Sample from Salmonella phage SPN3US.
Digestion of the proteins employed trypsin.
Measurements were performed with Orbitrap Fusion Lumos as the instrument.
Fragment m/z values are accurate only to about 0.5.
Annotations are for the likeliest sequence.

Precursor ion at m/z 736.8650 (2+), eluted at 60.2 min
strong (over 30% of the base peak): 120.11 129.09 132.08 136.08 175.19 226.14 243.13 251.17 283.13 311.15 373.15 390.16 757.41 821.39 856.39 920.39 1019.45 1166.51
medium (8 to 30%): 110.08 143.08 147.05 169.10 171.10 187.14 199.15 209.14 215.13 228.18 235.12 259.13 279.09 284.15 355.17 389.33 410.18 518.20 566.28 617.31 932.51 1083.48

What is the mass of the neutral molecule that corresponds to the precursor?
The m/z less the proton mass (1.00728), all multiplied by 2, is 1471.715 Da.

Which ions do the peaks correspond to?
175.19 (y1), 389.33 (y3), 518.20 (y4), 617.31 (y5), 821.39 (y7), 920.39 (y8), 1083.48 (y9), 243.13 (b2), 390.16 (b3), 856.39 (b7), 226.14 (b2-NH3), 373.15 (b3-NH3), 215.13 (a2), 120.11 (immonium F), 136.08 (immonium Y)

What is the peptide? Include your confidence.
NQFYVGM[Oxidation]VETLR 0.99

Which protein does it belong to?
DNA-directed RNA polymerase (SPN3US_0034, G5DEC7), residues 608 to 619.

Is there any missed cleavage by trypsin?
No.